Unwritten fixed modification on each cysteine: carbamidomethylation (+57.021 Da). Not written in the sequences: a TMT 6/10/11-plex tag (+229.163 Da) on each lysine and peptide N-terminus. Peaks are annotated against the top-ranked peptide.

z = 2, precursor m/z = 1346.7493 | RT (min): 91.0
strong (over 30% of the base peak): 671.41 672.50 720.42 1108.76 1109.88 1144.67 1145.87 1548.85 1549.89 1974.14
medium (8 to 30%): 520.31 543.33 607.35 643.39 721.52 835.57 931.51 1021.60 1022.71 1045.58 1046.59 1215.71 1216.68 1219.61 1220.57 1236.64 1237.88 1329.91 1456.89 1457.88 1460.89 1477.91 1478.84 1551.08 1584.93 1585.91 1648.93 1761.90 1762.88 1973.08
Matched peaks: 520.31 is y3; 607.35 is y4; 720.42 is y5; 835.57 is y6; 1021.60 is y8; 1108.76 is y9; 1236.64 is y10; 1477.91 is y12; 1548.85 is y13; 1761.90 is y15; 543.33 is b3; 671.41 is b4; 931.51 is b6; 1045.58 is b7; 1144.67 is b8; 1215.71 is b9; 1456.89 is b11; 1584.93 is b12; 1973.08 is b16; 1219.61 is y10-NH3; 643.39 is a4; 672.50 is b4 isotope; 721.52 is y5 isotope; 1022.71 is y8 isotope; 1109.88 is y9 isotope; 1216.68 is b9 isotope; 1220.57 is y10-NH3 isotope
Sequences that fit: {"VTLQPYNVAQLQSSVDLSGSK": "near certain"}
Mods: only the fixed ones | Molecular formula: C113[13C]8H200N28[15N]2O38 | Calculated mass: 2691.4849 Da | Bond coverage: 13 of 20 | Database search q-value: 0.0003 | Protein: IgGFc-binding protein (FCGBP, Q9Y6R7) | Location: 193-213 | Measured neutral mass: 2691.484 Da | Order taken from the database: V1-L3, P5-Y6, Q10-L11, S14-V15, G19-K21

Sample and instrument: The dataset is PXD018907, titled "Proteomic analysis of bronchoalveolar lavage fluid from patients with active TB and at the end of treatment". Organism: Homo sapiens. The sample: material: bronchoalveolar lavage fluid supernatant; mixed groups: active TB pretreatment and end of treatment in one TMT set; extract: albumin and IgG depleted, C18 StageTip fractionated peptides; fraction: fraction 7. Digest: trypsin. Fragmentation: CID; instrument: Orbitrap Fusion Lumos. Fragment tolerance: 0.5 m/z.